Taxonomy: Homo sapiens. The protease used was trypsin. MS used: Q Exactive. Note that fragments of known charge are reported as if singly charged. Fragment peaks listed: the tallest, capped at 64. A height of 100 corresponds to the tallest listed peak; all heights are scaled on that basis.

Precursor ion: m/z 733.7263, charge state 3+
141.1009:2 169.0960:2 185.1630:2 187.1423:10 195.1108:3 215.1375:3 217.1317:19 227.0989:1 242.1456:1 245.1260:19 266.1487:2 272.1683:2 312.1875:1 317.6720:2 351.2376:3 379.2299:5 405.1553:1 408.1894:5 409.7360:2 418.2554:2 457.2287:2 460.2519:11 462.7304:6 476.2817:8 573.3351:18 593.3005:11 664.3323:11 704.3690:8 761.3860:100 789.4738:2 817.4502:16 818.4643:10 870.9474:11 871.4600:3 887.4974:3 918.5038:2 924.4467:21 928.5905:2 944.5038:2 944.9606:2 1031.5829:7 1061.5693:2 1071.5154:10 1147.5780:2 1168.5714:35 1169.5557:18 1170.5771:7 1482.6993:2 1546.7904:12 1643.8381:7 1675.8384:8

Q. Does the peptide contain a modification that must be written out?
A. No reportable modification.

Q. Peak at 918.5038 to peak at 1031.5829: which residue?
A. The gap comes to 113.0791. The residue that fits is leucine or isoleucine (L/I), residue mass 113.0841.

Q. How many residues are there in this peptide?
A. 20 residues in total.

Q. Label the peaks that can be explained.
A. 272.17 (y2), 593.30 (y5), 664.33 (y6), 761.39 (y7), 924.45 (y8), 462.73 (y8(2+)), 1071.52 (y9), 1168.57 (y10), 1546.79 (y14), 1643.84 (y15), 870.95 (y16(2+)), 215.14 (b2), 312.19 (b3), 918.50 (b9), 1031.58 (b10), 245.13 (y4-NH3(2+)), 187.14 (a2), 141.10 (internal PA-CO), 169.10 (internal PA), 195.11 (internal PP), 266.15 (internal PPA), 379.23 (internal PPAL), 408.19 (internal PFY), 460.25 (internal PPPPA), 476.28 (internal PPPAL), 573.34 (internal PPPPAL)

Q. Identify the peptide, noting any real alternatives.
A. TLPFPPPPALPFYPASAYPR
Conf.: 0.99

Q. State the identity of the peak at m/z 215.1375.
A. m/z 215.1375 = b2; the first 2 residues (TL), charge 1+.

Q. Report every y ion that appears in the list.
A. y2, y5, y6, y7, y8, y9, y10, y14, y15 and y16.